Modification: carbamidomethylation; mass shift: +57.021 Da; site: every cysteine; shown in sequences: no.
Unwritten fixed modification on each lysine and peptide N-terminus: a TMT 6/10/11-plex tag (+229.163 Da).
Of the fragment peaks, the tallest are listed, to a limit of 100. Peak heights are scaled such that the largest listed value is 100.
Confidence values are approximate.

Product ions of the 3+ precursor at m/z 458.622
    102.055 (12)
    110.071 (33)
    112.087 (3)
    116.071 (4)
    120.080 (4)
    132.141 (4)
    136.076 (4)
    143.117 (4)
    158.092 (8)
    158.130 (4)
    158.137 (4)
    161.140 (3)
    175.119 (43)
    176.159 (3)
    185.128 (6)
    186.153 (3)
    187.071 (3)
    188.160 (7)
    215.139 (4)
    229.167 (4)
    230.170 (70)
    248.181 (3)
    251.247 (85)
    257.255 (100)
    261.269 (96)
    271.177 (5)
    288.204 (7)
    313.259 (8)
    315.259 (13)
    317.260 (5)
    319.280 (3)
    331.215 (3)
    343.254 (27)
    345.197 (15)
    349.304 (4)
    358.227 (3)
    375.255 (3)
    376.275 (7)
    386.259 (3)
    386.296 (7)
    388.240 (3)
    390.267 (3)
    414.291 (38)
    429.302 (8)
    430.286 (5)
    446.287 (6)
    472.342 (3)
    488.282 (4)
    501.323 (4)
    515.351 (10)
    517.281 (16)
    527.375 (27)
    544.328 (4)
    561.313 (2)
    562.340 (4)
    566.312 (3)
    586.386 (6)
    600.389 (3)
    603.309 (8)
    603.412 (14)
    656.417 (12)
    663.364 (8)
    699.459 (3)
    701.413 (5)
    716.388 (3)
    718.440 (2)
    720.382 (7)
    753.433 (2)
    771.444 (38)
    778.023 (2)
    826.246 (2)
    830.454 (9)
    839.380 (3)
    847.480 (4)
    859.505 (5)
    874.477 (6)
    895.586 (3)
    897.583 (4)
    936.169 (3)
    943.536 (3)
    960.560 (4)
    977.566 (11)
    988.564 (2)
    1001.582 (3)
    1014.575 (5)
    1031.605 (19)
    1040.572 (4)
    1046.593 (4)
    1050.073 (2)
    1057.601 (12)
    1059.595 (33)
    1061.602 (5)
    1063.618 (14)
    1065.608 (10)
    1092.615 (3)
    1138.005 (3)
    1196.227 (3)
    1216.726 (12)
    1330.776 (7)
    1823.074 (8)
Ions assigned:
175.12 → y1 +R
603.41 → y3 +AK
718.44 → y4 +D
847.48 → y5 +E
960.56 → y6 +L
1031.61 → y7 +A
343.25 → b1 +I
414.29 → b2 +A
527.38 → b3 +L
656.42 → b4 +E
771.44 → b5 +D
158.09 → y1-NH3
515.35 → y2-NH3
586.39 → y3-NH3
701.41 → y4-NH3
830.45 → y5-NH3
943.54 → y6-NH3
1014.58 → y7-NH3
753.43 → b5-H2O
315.26 → a1
386.30 → a2
544.33 → internal DAK
102.06 → imm(E)
112.09 → imm(R-NH3)
230.17 → whole tag
Top candidate: IALEDAKR
Match confidence: 99%
Modifications: only the fixed ones; Calculated mass: 1372.8444 Da; Explained intensity: 36%; Cleavages seen: 6 of 7; Source protein: Spectrin beta (MGAL_10B018928, A0A8B6F9T9); Position in protein: 948-955; Residues the ladder does not order: A6-K7

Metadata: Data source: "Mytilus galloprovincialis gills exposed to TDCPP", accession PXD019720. Organism(s): Mytilus galloprovincialis. Sample details: run type: fraction series; material: gills; mixed conditions: control, solvent control (acetone) and TDCPP 10 µg/L at 7 and 28 days; extract: high pH reversed-phase peptide fraction; fraction: fraction 5. The protein sample was treated with trypsin for digestion. Instrument for these spectra: LTQ Orbitrap Elite.